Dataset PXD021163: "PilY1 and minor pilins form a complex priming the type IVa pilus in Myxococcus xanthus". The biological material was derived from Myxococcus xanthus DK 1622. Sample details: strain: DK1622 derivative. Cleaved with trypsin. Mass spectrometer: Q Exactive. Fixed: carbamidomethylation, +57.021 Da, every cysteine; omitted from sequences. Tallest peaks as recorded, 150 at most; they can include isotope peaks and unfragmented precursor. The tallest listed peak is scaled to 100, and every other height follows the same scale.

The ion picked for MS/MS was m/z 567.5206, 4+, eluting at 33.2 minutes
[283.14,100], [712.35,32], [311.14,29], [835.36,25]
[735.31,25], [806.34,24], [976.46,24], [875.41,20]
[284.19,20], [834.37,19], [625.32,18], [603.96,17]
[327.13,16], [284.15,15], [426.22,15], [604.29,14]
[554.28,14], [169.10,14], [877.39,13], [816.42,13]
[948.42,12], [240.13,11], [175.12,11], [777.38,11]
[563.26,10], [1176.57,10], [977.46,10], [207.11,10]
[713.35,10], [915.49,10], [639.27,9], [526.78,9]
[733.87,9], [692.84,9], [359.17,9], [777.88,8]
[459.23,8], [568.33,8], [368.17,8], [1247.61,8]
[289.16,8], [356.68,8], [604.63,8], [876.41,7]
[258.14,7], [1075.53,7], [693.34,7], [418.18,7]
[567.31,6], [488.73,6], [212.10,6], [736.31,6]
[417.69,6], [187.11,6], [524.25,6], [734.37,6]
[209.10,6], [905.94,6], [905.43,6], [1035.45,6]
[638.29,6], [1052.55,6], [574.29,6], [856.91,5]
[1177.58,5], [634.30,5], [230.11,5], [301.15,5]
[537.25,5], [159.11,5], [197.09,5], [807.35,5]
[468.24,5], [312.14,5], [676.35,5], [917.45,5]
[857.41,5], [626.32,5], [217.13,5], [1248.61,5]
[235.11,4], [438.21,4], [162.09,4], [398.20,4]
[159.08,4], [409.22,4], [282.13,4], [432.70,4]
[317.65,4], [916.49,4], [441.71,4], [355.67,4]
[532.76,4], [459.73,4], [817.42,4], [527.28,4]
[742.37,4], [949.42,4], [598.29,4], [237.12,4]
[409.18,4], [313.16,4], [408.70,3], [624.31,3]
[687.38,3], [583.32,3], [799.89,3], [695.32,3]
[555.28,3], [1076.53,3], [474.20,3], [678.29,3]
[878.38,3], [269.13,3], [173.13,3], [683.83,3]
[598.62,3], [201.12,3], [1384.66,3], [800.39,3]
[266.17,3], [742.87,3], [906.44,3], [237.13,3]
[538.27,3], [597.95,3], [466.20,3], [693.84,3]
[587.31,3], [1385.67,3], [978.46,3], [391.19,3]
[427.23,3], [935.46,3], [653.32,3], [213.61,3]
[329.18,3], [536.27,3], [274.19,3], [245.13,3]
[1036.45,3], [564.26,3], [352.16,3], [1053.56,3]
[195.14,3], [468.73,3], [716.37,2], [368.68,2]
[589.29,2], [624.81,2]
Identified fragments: 175.12 (y1); 289.16 (y2); 426.22 (y3); 213.61 (y3^2+); 554.28 (y4); 625.32 (y5); 313.16 (y5^2+); 712.35 (y6); 356.68 (y6^2+); 875.41 (y7); 438.21 (y7^2+); 976.46 (y8); 488.73 (y8^2+); 1075.53 (y9); 538.27 (y9^2+); 1176.57 (y10); 1247.61 (y11); 624.31 (y11^2+); 1384.66 (y12); 692.84 (y12^2+); 742.37 (y13^2+); 799.89 (y14^2+); 856.91 (y15^2+); 905.43 (y16^2+); 603.96 (y16^3+); 311.14 (b2); 536.27 (y4-18); 269.13 (y4-17^2+); 695.32 (y6-17); 683.83 (y12-18^2+); 733.87 (y13-17^2+); 537.25 (b4-18); 283.14 (a2); 159.08 (int SA); 173.13 (int TV-28); 201.12 (int TV); 209.10 (int HA); 212.10 (int PN); 217.13 (int FP-28); 237.13 (int VH); 245.13 (int FP); 327.13 (int PND); 352.16 (int DVH); 359.17 (int FPN); 409.22 (int VHAT); 466.20 (int NDVH); 474.20 (int FPND); 563.26 (int PNDVH); 634.30 (int PNDVHA); 284.15 (a2 M+1); 312.14 (b2 M+1); 427.23 (y3 M+1); 555.28 (y4 M+1); 564.26 (int PNDVH M+1); 604.29 (y16^3+ M+1); 604.63 (y16^3+ M+2); 624.81 (y11^2+ M+1); 626.32 (y5 M+1); 693.34 (y12^2+ M+1); 693.84 (y12^2+ M+2); 713.35 (y6 M+1); 734.37 (y13-17^2+ M+1); 742.87 (y13^2+ M+1); 800.39 (y14^2+ M+1); 857.41 (y15^2+ M+1); 876.41 (y7 M+1); 905.94 (y16^2+ M+1); 906.44 (y16^2+ M+2); 977.46 (y8 M+1); 978.46 (y8 M+2); 1076.53 (y9 M+1); 1177.58 (y10 M+1); 1248.61 (y11 M+1); 1385.67 (y12 M+1)
Ranking:
1) FYFPNDVHATVTYSAQHNR, very strong
Calculated monoisotopic mass: 2266.0556 Da; Mass error: -1.0 ppm; Explained intensity: 56%; Backbone bonds with an ion: 17 of 18; Protein match: Lipoprotein (MXAN_6709, Q1CXP7); Position in protein: 200-218; Neutral mass: 2266.053 Da